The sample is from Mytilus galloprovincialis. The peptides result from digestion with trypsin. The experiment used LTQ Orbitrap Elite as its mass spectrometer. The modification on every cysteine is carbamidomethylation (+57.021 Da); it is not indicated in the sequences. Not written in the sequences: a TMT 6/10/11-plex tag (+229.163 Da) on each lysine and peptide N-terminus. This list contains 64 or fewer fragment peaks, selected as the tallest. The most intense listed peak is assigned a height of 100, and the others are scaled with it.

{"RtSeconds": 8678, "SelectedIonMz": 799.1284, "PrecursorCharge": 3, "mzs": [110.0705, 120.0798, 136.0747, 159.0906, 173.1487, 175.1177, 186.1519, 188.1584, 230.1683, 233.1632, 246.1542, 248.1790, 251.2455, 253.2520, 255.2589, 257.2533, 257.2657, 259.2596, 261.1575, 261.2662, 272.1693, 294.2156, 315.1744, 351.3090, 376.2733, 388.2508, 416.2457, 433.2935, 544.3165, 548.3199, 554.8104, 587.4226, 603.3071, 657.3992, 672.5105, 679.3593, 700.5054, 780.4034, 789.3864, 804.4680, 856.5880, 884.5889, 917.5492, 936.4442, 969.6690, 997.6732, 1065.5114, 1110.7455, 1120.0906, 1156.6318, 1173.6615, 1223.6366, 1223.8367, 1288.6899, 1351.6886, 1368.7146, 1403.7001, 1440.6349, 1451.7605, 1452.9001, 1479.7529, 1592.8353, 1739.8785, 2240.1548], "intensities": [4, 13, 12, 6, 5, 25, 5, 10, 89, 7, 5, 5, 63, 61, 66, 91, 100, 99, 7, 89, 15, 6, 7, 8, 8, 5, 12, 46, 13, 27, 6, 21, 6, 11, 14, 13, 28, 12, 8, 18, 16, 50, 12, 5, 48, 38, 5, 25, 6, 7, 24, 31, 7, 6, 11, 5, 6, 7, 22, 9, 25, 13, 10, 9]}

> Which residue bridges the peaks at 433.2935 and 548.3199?
Gap: 115.0264 | Match: asparagine (N) with deamidation | Residue mass: 115.0269

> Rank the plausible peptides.
KIPSILLNDYTMN[+0.9840]GK
Conf.: 99%

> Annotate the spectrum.
Imm-Y: 136.0747
intact tag: 230.1683
b1²⁺: 294.2156
y1: 376.2733
y2: 433.2935
y3: 548.3199
b1: 587.4226
a2: 672.5105
y4: 679.3593
b2: 700.5054
y5: 780.4034
b4: 884.5889
b5: 997.6732
b6: 1110.7455
b7: 1223.8367
b9: 1452.9001